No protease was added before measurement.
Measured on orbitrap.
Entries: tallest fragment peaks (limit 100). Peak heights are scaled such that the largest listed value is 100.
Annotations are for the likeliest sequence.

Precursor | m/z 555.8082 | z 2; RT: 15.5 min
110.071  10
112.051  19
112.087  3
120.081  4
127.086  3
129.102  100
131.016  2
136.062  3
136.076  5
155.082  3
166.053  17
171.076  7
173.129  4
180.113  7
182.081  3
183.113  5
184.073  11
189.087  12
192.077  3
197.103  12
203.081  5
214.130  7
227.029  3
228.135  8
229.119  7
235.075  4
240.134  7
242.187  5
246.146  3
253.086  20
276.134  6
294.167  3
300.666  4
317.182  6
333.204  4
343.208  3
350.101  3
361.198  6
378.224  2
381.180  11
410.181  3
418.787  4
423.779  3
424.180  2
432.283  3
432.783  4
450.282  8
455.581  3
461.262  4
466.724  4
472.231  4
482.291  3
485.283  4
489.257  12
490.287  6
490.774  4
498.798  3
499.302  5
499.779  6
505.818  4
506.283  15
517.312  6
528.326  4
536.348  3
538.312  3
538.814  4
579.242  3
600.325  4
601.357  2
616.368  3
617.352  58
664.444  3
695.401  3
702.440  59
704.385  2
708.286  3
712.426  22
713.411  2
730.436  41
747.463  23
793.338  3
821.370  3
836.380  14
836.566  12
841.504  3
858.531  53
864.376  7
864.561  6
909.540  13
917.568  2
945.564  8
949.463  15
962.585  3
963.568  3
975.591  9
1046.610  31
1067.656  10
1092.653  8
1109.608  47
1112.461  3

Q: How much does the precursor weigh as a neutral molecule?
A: 1109.602 Da, which is the difference m/z − 1.00728 multiplied by 2.

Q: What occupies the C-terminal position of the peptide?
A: M = methionine.

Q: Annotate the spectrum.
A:
- 702.440: a6
- 617.352: b5
- 858.531: b7
- 730.436: b6
- 712.426: b6-H2O
- 253.086: y2
- 166.053: y1
- 489.257: b4
- 189.087: y2-CH4SO
- 197.103: b2-NH3
- 381.180: y3
- 945.564: b8
- 214.130: b2
- 317.182: y3-CH4SO
- 517.312: internal FQKI
- 361.198: b3
- 461.262: a4
- 235.075: y2-H2O
- 600.325: b5-NH3
- 120.081: immonium F
- 472.231: b4-NH3
- 333.204: a3
- 300.666: b5-NH3 2+
- 841.504: b7-NH3
- 112.087: immonium R-NH3
- 917.568: a8
- 713.411: b6-NH3

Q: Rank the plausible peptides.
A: GRFQKIKSM[+15.9949], 99%

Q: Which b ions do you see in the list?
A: b2, b3, b4, b5, b6, b7 and b8.